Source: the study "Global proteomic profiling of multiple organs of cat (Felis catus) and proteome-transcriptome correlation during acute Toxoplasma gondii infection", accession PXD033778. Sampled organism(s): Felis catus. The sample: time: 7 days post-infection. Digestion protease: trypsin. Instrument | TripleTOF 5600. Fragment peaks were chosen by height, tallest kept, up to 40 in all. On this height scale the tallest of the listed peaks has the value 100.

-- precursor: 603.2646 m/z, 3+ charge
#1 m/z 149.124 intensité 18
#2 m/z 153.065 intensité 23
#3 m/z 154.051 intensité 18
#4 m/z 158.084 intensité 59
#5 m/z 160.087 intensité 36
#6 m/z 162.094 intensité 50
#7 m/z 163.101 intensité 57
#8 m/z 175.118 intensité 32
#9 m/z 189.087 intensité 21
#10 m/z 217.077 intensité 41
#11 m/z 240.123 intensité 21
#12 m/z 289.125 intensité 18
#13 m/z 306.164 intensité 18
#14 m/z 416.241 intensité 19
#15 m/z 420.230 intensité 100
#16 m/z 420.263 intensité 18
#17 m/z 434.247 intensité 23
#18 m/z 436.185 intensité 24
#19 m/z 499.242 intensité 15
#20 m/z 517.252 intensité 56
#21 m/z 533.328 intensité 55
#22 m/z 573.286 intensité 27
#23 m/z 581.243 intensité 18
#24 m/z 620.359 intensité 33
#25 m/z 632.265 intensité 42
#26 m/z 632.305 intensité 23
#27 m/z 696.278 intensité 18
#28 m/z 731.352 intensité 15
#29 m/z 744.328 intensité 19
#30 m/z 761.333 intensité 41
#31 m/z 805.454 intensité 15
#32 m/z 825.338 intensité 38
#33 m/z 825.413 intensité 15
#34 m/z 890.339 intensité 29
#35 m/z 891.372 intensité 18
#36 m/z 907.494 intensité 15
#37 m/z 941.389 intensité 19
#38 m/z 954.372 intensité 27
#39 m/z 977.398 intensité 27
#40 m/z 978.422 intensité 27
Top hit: (+304.21)-DLSM(+15.99)SEEDQM(+15.99)MR - 80% or (+304.21)-DLSM(+15.99)SEEDQMM(+15.99)R - 15%
Localization is not certain.
Protein's organism: Felis catus; Precursor neutral mass: 1806.772 Da
Ion assignments (first sequence): b2 = 533.33, y6-CH4SO = 761.33, y6 = 825.34, b3 = 620.36, y1 = 175.12, y8-CH4SO = 977.40, y7 = 954.37, y2 = 306.16, y4 = 581.24, y5 = 696.28